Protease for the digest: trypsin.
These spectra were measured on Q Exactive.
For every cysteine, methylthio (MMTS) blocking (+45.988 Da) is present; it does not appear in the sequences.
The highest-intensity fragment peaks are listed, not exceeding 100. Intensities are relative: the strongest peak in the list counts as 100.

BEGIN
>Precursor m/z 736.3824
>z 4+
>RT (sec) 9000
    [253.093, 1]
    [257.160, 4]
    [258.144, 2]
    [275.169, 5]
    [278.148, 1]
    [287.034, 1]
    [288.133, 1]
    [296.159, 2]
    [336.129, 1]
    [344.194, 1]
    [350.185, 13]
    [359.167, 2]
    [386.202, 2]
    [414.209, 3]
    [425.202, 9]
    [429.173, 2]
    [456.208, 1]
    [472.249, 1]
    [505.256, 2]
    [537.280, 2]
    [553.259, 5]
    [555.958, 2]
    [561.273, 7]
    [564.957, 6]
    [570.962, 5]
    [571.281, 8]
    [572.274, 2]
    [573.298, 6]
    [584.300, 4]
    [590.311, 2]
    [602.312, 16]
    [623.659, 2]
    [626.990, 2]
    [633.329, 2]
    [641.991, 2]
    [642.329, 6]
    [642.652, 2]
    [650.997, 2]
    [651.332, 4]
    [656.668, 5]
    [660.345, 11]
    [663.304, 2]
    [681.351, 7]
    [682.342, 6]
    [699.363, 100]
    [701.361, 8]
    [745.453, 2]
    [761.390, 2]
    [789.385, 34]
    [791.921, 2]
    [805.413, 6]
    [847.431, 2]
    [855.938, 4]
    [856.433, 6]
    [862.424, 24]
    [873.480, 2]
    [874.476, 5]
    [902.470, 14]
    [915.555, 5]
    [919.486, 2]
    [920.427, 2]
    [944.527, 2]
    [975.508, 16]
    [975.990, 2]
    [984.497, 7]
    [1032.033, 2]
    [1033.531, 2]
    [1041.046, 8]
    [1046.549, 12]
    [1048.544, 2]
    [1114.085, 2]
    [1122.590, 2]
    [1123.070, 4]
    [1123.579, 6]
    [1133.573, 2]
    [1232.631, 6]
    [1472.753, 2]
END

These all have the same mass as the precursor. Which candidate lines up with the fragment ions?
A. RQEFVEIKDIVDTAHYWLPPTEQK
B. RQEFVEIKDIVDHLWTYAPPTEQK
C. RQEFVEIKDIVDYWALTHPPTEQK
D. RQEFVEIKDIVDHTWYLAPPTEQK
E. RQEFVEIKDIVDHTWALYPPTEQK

Best fit: E

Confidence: almost certain, 99%
Fragment assignments: internal DH = 253.093, y2-H2O = 257.160, y2-NH3 = 258.144, y2 = 275.169, internal PPT-H2O = 278.148, internal TW = 288.133, internal PPT = 296.159, b8+++ = 344.194, y6++ = 350.185, internal TWA = 359.167, y3-H2O = 386.202, b3 = 414.209, internal PPTE = 425.202, internal PTEQ = 456.208, y4 = 505.256, b13+++ = 537.280, internal PPTEQ = 553.259, b4 = 561.273, b14+++ = 570.962, b9++ = 573.298, y5-H2O = 584.300, y5 = 602.312, b5-H2O = 642.329, b16+++ = 656.668, b5 = 660.345, y6-H2O = 681.351, y6-NH3 = 682.342, y6 = 699.363, a6 = 761.390, b6 = 789.385, b13++ = 805.413, b14-NH3++ = 847.431, b14++ = 855.938, b14++ 13C = 856.433, y7 = 862.424, a7 = 874.476, b7 = 902.470, y8 = 975.508, b16-NH3++ = 975.990, b16++ = 984.497, b17-H2O++ = 1032.033, b17++ = 1041.046, y9 = 1046.549, y19-NH3++ = 1133.573, y10 = 1232.631, b12 = 1472.753